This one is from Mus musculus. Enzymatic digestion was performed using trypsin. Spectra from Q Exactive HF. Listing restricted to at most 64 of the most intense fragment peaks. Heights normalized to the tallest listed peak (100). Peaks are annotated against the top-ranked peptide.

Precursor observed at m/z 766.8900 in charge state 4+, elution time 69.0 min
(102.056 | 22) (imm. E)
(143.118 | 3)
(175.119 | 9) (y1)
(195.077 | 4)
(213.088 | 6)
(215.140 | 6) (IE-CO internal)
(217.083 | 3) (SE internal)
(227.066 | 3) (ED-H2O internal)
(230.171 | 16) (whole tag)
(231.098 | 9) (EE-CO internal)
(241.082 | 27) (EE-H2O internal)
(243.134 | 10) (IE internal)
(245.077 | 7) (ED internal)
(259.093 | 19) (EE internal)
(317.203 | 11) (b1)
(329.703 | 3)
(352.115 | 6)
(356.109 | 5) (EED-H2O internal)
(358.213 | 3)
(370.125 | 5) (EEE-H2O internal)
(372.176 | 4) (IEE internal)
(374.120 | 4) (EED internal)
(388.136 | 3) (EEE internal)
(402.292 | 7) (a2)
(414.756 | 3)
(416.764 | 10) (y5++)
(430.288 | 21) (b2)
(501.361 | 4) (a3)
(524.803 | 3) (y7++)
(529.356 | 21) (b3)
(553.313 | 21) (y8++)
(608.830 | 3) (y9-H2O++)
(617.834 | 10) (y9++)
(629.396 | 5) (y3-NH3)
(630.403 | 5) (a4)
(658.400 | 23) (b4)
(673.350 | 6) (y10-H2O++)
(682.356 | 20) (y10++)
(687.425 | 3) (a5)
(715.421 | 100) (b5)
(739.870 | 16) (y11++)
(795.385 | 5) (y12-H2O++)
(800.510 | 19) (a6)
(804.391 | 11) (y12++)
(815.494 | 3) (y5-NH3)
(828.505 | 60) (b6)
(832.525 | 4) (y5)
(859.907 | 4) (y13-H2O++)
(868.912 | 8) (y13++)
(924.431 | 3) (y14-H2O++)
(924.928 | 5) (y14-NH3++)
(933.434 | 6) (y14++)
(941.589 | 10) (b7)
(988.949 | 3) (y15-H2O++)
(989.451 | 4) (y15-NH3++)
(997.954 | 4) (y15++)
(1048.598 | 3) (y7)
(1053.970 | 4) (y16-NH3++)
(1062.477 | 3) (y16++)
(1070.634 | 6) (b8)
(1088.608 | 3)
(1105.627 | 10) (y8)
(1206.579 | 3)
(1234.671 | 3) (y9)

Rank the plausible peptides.
[TMT6plex]-SIVEGIIEEEEEDEEGSESVNK[TMT6plex]R
Confidence in the match: 0.99

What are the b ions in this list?
b1, b2, b3, b4, b5, b6, b7 and b8.